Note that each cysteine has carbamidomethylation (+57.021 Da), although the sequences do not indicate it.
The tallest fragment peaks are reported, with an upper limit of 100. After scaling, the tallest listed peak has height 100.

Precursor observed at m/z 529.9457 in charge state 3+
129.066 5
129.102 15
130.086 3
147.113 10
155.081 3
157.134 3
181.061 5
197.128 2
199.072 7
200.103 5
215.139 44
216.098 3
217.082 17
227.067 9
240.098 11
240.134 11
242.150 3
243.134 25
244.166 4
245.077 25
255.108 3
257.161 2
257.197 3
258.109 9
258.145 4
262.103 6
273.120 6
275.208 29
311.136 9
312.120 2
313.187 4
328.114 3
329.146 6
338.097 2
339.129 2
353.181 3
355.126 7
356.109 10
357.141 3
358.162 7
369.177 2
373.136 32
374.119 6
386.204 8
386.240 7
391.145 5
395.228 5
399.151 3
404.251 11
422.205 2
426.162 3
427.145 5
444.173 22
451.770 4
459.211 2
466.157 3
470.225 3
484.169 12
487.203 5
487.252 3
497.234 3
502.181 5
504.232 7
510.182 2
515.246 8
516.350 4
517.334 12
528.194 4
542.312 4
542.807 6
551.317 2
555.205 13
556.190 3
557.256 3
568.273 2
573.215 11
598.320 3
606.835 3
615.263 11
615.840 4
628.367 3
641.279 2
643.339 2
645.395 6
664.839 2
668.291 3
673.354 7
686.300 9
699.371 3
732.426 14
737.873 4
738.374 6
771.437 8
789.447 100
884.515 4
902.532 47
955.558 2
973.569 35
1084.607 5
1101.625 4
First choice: IEDEQALGSQLQ[Deamidated]KK [firm]
Chemical formula: C67H114N18O26
Mass error: +0.1 ppm
Matched intensity: 79%
Cleavages seen: 13 of 13
Species: Homo sapiens
Measured neutral mass: 1586.815 Da
Order not shown by the fragments: none
Identified fragments:
147.113,y1
275.208,y2
404.251,y3
517.334,y4
645.395,y5
732.426,y6
789.447,y7
395.228,y7++
902.532,y8
451.770,y8++
973.569,y9
1101.625,y10
551.317,y10++
615.840,y11++
673.354,y12++
737.873,y13++
243.134,b2
358.162,b3
487.203,b4
615.263,b5
686.300,b6
129.102,y1-H2O
130.086,y1-NH3
257.197,y2-H2O
386.240,y3-H2O
628.367,y5-NH3
771.437,y7-H2O
884.515,y8-H2O
955.558,y9-H2O
1084.607,y10-NH3
542.312,y10-H2O++
542.807,y10-NH3++
606.835,y11-H2O++
664.839,y12-NH3++
668.291,b6-H2O
215.139,a2
459.211,a4
200.103,internal QA
216.098,internal SQ
217.082,internal ED-CO
227.067,internal ED-H2O
240.098,internal EQ-H2O
242.150,internal QL
245.077,internal ED
255.108,internal GSQ-H2O
258.109,internal EQ
258.145,internal Q[Deamidated]K
273.120,internal GSQ
311.136,internal EQA-H2O
313.187,internal QAL
329.146,internal EQA
355.126,internal DEQ-H2O
356.109,internal EDE-H2O
373.136,internal DEQ
374.119,internal EDE
386.204,internal LGSQ
444.173,internal DEQA
502.181,internal EDEQ
738.374,y13++ M+1

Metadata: Species of origin: Homo sapiens. Sample details: clinical group: histologically normal; time: fetal; material: heart; extract: basic reversed-phase peptide fractionation; method: basic reversed-phase fractionation, LTQ Orbitrap Elite; fraction: 03. Cleaved with trypsin. Fragmentation | HCD.